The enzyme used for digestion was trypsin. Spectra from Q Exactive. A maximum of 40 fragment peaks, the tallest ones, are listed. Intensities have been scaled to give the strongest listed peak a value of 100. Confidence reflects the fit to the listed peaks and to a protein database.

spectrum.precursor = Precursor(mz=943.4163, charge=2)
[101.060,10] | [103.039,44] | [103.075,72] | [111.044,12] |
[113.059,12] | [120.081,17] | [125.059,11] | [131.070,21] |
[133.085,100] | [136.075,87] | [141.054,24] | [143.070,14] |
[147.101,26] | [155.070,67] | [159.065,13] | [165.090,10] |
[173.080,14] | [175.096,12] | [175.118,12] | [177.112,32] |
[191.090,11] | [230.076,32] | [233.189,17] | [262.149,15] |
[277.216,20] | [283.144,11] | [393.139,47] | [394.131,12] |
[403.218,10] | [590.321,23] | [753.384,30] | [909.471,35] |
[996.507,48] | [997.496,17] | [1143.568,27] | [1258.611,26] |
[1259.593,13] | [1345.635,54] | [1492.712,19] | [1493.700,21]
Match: NDYFSDFSGVYSQISR isolated at M+1
How sure: outside chance, 35%
Observed mass: 1884.818 Da (M+1 peak)
Peak annotations: 175.118 -> y1 | 262.149 -> y2 | 590.321 -> y5 | 753.384 -> y6 | 909.471 -> y8 | 996.507 -> y9 | 1143.568 -> y10 | 1258.611 -> y11 | 1345.635 -> y12 | 1492.712 -> y13 | 230.076 -> b2 | 393.139 -> b3 | 120.081 -> Imm-F | 136.075 -> Imm-Y | 997.496 -> y9 M+1 | 1493.700 -> y13 M+1